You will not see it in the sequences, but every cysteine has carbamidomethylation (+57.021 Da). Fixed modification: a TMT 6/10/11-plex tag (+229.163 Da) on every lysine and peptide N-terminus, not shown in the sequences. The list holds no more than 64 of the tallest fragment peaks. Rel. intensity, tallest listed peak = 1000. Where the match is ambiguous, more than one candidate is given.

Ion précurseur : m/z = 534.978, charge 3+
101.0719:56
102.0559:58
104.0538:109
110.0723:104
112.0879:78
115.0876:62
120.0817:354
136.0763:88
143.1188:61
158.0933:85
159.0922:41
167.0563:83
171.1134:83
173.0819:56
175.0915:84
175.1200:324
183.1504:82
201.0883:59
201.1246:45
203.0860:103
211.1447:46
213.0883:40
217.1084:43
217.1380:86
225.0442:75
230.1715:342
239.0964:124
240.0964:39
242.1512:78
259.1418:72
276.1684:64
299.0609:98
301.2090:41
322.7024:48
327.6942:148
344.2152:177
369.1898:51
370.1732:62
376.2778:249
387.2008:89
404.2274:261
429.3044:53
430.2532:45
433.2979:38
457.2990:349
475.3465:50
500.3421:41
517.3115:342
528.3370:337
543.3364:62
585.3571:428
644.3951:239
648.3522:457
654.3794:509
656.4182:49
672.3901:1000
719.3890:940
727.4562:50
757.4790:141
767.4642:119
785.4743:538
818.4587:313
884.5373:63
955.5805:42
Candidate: NLAGSLVAMIQTR (near certain)
Modified residues: only the fixed ones
Calculated monoisotopic mass: 1601.9126 Da
Source protein: Hypothetical membrane spanning protein (H16_A2821, Q0K7X2)
Residues: 16-28
Protein's organism: Cupriavidus necator
Neutral mass: 1601.912 Da
Order not shown by the fragments: none
Peaks accounted for:
672.3901 b5
719.3890 y6
785.4743 b6
654.3794 b5-H2O
648.3522 y5
585.3571 b4
457.2990 b2
230.1715 cleaved tag
517.3115 y4
528.3370 b3
175.1200 y1
818.4587 y7
404.2274 y3
644.3951 a5
344.2152 b1
757.4790 a6
767.4642 b6-H2O
104.0538 imm. M
203.0860 internal-AM
387.2008 y3-NH3
158.0933 y1-NH3
175.0915 internal-AM-CO
171.1134 internal-VA
112.0879 imm. R-NH3
242.1512 internal-IQ
259.1418 y2-NH3
276.1684 y2
884.5373 b7
143.1188 internal-VA-CO
101.0719 imm. Q
429.3044 a2
201.1246 internal-SL
955.5805 b8
500.3421 a3

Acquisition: Organism(s): Cupriavidus necator H16. Sample details: strain: H16; material: cells. The protease used was trypsin. Instrument | Q Exactive. Multiply charged fragments may be listed at their singly charged m/z, since the data were charge-deconvoluted.